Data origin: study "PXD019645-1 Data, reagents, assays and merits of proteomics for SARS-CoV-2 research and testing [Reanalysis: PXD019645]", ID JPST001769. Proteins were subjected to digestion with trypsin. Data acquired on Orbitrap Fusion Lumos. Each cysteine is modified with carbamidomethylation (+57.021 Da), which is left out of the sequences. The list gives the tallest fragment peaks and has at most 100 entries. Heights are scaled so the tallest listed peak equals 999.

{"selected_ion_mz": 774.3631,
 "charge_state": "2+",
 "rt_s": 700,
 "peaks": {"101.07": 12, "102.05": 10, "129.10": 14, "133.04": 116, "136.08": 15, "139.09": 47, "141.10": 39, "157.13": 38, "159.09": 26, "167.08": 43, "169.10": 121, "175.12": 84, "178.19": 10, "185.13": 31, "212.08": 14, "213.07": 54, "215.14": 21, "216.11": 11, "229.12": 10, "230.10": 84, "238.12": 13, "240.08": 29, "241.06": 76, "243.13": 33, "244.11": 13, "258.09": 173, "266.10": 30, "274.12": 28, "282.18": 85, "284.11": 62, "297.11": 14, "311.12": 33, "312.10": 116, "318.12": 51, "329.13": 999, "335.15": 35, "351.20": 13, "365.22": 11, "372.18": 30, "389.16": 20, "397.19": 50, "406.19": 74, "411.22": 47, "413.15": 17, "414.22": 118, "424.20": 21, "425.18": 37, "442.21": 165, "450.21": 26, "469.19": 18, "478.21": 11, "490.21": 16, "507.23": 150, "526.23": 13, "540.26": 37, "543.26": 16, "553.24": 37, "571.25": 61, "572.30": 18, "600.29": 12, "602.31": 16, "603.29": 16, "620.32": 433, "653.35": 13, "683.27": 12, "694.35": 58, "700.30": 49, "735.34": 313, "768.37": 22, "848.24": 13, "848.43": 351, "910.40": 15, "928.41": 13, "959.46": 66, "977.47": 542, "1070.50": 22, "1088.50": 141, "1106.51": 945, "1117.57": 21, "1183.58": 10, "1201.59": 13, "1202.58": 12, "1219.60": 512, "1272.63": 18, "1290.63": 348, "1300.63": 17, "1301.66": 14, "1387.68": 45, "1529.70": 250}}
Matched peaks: 175.12 [y1], 335.15 [y2], 406.19 [y3], 507.23 [y4], 620.32 [y5], 735.34 [y6], 848.43 [y7], 977.47 [y8], 1106.51 [y9], 1219.60 [y10], 1290.63 [y11], 1387.68 [y12], 694.35 [y12^2], 258.09 [b2], 329.13 [b3], 442.21 [b4], 571.25 [b5], 700.30 [b6], 928.41 [b8], 318.12 [y2-17], 389.16 [y3-17], 490.21 [y4-17], 602.31 [y5-18], 603.29 [y5-17], 959.46 [y8-18], 1088.50 [y9-18], 1201.59 [y10-18], 1272.63 [y11-18], 240.08 [b2-18], 311.12 [b3-18], 424.20 [b4-18], 553.24 [b5-18], 910.40 [b8-18], 133.04 [a1], 230.10 [a2], 414.22 [a4], 543.26 [a5], 141.10 [PA-28 internal], 157.13 [AL-28 internal], 169.10 [PA internal], 185.13 [AL internal], 215.14 [LT internal], 229.12 [LD internal], 243.13 [LE internal], 282.18 [PAL internal], 372.18 [LEE internal], 411.22 [PALE internal], 540.26 [PALEE internal], 653.35 [PALEEL internal], 102.05 [Imm-E]
Putative peptide: CPALEELDLTACR (prob. 99%)
Calculated mass: 1546.7120 Da; Share of listed intensity explained: 85%; Bond coverage: 12 of 12; Neutral mass: 1546.712 Da; Residues whose order the peaks leave open: none